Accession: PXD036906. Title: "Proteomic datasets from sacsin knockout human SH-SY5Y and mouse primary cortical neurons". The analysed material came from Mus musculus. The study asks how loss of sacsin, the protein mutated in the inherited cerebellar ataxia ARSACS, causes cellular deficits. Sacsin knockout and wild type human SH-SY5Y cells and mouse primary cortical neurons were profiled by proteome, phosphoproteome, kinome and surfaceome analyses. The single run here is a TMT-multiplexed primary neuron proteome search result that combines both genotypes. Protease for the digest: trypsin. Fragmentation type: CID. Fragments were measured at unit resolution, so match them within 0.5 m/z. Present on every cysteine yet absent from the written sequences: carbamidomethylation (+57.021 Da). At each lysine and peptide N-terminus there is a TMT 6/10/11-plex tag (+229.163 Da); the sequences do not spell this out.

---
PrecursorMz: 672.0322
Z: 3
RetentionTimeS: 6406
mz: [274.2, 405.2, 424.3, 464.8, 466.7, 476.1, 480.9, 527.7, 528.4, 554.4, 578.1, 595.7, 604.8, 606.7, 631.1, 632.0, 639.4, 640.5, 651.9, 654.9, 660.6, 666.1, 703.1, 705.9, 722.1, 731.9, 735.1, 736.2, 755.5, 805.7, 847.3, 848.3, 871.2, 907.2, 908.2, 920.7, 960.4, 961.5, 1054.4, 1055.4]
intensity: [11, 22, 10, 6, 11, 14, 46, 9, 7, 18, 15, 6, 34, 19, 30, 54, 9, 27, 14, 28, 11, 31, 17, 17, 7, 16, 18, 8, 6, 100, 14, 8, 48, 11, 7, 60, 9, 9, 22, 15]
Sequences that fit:
1. LVYQNIFTAMQAMVR, probability 99%
Chemical formula: C88[13C]4H149N22[15N]O23S2 | Precursor error: +0.3 ppm | Explained intensity: 70% | Bonds covered: 9 of 14 | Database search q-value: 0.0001 | Protein: Guanine nucleotide-binding protein subunit alpha-11 (Gna11, P21278) | Species: Mus musculus
Ions assigned:
274.2  y2
405.2  y3
424.3  b2-H2O or b5 2+
476.1  y4
480.9  b6 2+
527.7  y9 2+
554.4  b7 2+
595.7  b8-H2O 2+
604.8  b8 2+
631.1  b9-H2O 2+
640.5  b9 2+
666.1  prec-H2O 3+
735.1  y6
736.2  y6 iso1
805.7  b12 2+
847.3  b5
848.3  b5 iso1
871.2  b13 2+
907.2  y8
908.2  y8 iso1
920.7  b14 2+
960.4  b6
1054.4  y9
1055.4  y9 iso1